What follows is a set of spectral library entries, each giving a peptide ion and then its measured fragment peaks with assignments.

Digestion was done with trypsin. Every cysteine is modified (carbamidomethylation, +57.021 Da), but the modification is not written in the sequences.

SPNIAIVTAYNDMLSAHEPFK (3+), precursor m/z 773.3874
<pre>
1) 120.081(44) (Imm-F)
2) 129.102(30) (y(1)-H2O)
3) 136.075(97) (Imm-Y)
4) 147.112(43) (y(1))
5) 157.097(46) (a(2))
6) 157.133(31) (internal IA-CO)
7) 173.128(57) (internal VT-CO)
8) 183.112(30) (internal VT-H2O)
9) 185.092(64) (b(2))
10) 185.128(42) (internal IA)
11) 187.144(36)
12) 200.139(55) (internal NI-CO)
13) 201.123(56) (internal VT)
14) 212.102(67) (internal PN)
15) 228.134(34) (internal NI)
16) 299.135(69) (b(3))
17) 299.171(32) (internal NIA)
18) 302.170(29)
19) 325.186(30) (internal PNI)
20) 384.223(61) (a(4))
21) 391.233(99) (y(3))
22) 412.218(57) (b(4))
23) 425.177(29) (internal SAHE)
24) 483.256(47) (b(5))
25) 596.339(35) (b(6))
26) 657.333(42) (y(5))
27) 726.832(31)
28) 728.367(38) (y(6))
29) 761.855(30) (y(13)++)
30) 812.375(37) (y(14)++)
31) 812.875(46) (y(14)++ iso1)
32) 815.402(100) (y(7))
33) 928.488(63) (y(8))
34) 1046.584(75)
35) 1059.531(35) (y(9))
36) 1133.615(57)
37) 1174.550(39) (y(10))
38) 1288.594(57) (y(11))
39) 1451.662(50) (y(12))
40) 1623.747(32) (y(14))
</pre>
Confidence: very high, 99%